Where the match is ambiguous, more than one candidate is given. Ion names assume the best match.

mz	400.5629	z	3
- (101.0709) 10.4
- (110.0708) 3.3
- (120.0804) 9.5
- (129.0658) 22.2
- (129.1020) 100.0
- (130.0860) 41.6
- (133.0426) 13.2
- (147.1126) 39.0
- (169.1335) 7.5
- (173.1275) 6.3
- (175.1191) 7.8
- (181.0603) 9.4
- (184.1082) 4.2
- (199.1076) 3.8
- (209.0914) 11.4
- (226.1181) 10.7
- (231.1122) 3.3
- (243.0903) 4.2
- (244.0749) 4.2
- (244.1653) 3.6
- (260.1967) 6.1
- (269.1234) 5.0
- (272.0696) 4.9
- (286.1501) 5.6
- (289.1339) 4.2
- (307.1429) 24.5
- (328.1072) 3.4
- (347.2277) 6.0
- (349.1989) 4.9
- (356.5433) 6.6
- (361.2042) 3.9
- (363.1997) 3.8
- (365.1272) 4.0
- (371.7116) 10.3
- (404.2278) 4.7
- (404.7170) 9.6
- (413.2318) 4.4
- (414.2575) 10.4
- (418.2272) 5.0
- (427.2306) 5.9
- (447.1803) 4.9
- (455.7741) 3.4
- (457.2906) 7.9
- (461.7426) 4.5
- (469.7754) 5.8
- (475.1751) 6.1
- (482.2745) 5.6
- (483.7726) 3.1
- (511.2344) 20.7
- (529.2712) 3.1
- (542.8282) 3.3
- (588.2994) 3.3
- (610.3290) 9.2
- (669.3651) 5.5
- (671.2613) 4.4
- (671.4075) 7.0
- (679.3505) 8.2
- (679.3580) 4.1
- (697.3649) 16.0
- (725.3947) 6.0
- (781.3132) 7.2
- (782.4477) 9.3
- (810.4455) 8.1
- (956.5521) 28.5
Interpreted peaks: 147.11 [y1+] | 260.20 [y2+] | 347.23 [y3+] | 671.41 [y6+] | 414.26 [y7++] | 956.55 [y8+] | 542.83 [y9++] | 529.27 [b4+] | 725.39 [b6+] | 363.20 [b6++] | 427.23 [b7++] | 129.10 [y1-H2O+] | 130.09 [y1-NH3+] | 469.78 [y8-H2O++] | 226.12 [b2-H2O+] | 418.23 [b7-H2O++] | 461.74 [b8-H2O++] | 482.27 [int ERPV] | 101.07 [Imm-Q]
Top candidate: DKERPVQSLK - secure, 99%

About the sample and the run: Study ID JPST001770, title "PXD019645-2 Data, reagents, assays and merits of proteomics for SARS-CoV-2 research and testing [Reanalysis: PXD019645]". Protease: trypsin. The mass spectrometer was Orbitrap Fusion Lumos.